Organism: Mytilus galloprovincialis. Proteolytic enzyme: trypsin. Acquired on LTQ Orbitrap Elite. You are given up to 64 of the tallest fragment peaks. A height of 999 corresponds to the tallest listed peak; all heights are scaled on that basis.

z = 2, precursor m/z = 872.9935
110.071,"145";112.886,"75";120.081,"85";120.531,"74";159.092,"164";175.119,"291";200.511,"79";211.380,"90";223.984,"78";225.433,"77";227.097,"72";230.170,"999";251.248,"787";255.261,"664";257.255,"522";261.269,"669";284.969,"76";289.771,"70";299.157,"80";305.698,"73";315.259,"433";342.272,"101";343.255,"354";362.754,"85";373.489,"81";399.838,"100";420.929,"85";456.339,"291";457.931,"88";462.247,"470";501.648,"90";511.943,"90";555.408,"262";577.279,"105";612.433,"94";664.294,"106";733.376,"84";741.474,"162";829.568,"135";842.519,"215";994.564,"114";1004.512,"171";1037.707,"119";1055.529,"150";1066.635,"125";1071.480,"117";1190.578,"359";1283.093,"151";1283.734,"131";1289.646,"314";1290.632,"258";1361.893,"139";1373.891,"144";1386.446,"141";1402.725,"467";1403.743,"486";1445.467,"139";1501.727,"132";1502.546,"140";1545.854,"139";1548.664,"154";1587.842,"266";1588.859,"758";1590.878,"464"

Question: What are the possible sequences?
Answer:
  [+229.1629]-ILVGETVLNDWTR (firm)

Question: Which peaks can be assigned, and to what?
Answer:
intact tag: 230.170
y3: 462.247
y12: 1402.725
a1: 315.259
y10: 1190.578
b1: 343.255
y11: 1289.646
b2: 456.339
y1: 175.119
b3: 555.408
b6: 842.519
y8: 1004.512
imm. W: 159.092
b5: 741.474
b10: 1283.734
y4: 577.279
b4: 612.433

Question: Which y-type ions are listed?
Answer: y1, y3, y4, y8, y10, y11 and y12.

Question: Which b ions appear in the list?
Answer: b1, b2, b3, b4, b5, b6 and b10.

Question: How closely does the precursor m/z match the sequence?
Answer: Calculated m/z 872.9934 implies an error of +0.1 ppm.

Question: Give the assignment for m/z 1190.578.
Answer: m/z 1190.578: y10, the last 10 residues (GETVLNDWTR), charge 1+.